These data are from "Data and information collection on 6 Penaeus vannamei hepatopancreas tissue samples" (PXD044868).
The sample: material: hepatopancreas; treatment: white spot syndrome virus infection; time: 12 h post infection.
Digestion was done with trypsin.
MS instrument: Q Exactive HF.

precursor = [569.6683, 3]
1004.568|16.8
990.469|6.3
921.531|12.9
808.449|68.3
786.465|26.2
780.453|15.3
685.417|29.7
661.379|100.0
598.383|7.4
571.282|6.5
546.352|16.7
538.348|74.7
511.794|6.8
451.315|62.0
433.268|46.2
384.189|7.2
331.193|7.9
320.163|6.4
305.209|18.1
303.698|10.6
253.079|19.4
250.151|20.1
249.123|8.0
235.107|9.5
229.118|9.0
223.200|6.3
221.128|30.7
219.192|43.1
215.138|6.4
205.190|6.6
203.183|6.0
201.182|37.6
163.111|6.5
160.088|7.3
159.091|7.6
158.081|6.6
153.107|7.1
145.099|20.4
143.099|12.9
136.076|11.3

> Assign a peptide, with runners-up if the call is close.
(itraq8)-QLDFITFSK(itraq8) [99%]

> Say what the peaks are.
- y1, 451.315
- y2, 538.348
- y3, 685.417
- y4, 786.465
- b1, 433.268
- b2, 546.352
- b3, 661.379
- b4, 808.449
- b5, 921.531
- b6-H2O, 1004.568
- a4, 780.453
- int. IT, 215.138
- int. TF-CO, 221.128
- int. LD, 229.118
- int. FS, 235.107
- int. TF, 249.123
- intact tag, 305.209

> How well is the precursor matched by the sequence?
The m/z calculates to 569.6694, so the error is -2.0 ppm.

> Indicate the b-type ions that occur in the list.
b1, b2, b3, b4 and b5.

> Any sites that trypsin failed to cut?
No missed cleavages.